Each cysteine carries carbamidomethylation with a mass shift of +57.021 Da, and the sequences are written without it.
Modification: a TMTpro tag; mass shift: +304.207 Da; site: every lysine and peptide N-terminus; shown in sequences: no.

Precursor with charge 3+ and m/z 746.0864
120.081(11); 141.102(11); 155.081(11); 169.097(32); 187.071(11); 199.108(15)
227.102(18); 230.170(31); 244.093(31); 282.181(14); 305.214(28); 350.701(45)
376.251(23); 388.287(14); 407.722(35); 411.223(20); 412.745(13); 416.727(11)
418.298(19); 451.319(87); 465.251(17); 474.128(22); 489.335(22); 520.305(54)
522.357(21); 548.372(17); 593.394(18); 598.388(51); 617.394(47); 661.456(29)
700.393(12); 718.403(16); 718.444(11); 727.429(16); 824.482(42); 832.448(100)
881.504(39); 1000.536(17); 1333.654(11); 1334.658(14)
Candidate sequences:
#1 TNPTNPAIELGPEFK [near certain]
Calculated mass: 2235.2396 Da
Matched intensity: 58%
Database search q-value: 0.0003
What each peak is:
120.081(11) = imm. F; 141.102(11) = internal PA-28; 155.081(11) = internal GP; 169.097(32) = internal PA; 187.071(11) = ?; 199.108(15) = internal PT
227.102(18) = internal PE; 230.170(31) = ?; 244.093(31) = ?; 282.181(14) = internal PAI; 305.214(28) = intact tag; 350.701(45) = ?
376.251(23) = ?; 388.287(14) = ?; 407.722(35) = ?; 411.223(20) = internal PAIE; 412.745(13) = y4(2+); 416.727(11) = ?
418.298(19) = ?; 451.319(87) = y1; 465.251(17) = ?; 474.128(22) = ?; 489.335(22) = ?; 520.305(54) = b2
522.357(21) = ?; 548.372(17) = ?; 593.394(18) = ?; 598.388(51) = y2; 617.394(47) = ?; 661.456(29) = ?
700.393(12) = b4-18; 718.403(16) = b4; 718.444(11) = ?; 727.429(16) = y3; 824.482(42) = y4; 832.448(100) = b5
881.504(39) = y5; 1000.536(17) = b7; 1333.654(11) = ?; 1334.658(14) = ?

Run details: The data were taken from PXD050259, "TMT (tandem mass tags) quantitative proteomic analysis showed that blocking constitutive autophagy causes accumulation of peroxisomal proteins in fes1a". Species sampled: Arabidopsis thaliana. The study asks how autophagy contributes to acquired thermotolerance in Arabidopsis lacking the HSP70 co-chaperone FES1a. atg7 and atg7 fes1a seedlings were heat-acclimated, exposed to lethal heat stress and allowed to recover for 24 h, with unstressed seedlings as controls, in three biological replicates. Proteomes were compared by TMT quantitative proteomics. Conditions of this sample: material: seedlings; medium: MS solid medium. The digest was prepared with trypsin. For these measurements the instrument was Q Exactive HF and fragmentation was done by HCD.